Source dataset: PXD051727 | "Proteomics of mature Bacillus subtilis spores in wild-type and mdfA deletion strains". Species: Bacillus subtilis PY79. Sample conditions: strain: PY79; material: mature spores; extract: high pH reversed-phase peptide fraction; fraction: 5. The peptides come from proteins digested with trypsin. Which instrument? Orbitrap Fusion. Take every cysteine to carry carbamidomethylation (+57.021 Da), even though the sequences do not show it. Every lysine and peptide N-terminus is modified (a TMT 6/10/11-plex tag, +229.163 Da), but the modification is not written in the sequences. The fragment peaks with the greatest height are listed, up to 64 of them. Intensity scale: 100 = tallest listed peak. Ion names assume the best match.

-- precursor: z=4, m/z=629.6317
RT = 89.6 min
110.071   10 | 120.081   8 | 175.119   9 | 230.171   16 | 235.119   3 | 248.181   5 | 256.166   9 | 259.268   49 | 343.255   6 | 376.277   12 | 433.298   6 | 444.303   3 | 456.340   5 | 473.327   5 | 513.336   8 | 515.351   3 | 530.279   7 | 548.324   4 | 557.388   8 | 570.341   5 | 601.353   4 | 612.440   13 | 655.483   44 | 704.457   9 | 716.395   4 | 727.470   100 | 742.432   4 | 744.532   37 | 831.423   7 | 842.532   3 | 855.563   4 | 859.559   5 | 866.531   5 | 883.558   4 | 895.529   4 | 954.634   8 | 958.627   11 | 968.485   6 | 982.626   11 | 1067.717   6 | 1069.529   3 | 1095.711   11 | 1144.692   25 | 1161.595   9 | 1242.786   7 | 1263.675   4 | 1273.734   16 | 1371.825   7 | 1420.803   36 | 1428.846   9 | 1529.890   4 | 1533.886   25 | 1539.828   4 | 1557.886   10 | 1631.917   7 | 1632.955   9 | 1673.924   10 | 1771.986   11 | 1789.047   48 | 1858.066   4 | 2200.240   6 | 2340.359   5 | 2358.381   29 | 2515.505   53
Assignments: 175.119 (y(1)); 744.532 (y(4)); 859.559 (y(5)); 958.627 (y(6)); 1144.692 (y(8)); 1273.734 (y(9)); 1420.803 (y(10)); 1533.886 (y(11)); 1632.955 (y(12)); 1789.047 (y(14)); 343.255 (b(1)); 456.340 (b(2)); 612.440 (b(3)); 727.470 (b(4)); 883.558 (b(6)); 982.626 (b(7)); 1095.711 (b(8)); 1242.786 (b(9)); 1371.825 (b(10)); 1428.846 (b(11)); 1557.886 (b(12)); 1771.986 (b(14)); 515.351 (y(2)-NH3); 842.532 (y(5)-NH3); 855.563 (a(6)); 954.634 (a(7)); 1067.717 (a(8)); 1529.890 (a(12)); 2515.505 (prec); 256.166 (int GVV); 120.081 (imm(F)); 230.171 (intact tag)
Top candidate: LIRDGVVIFEGEVDVLKR
Estimated probability: 99%
Runners-up: none found
Modifications: only the fixed ones; Chemical formula: C109[13C]8H197N27[15N]2O31; Share of listed intensity explained: 64%; Bonds covered: 14 of 17; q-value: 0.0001; From protein: Translation initiation factor IF-2 (infB, P17889); Organism: Bacillus subtilis; Order not fixed by the main ion series: G5-V6, V15-K17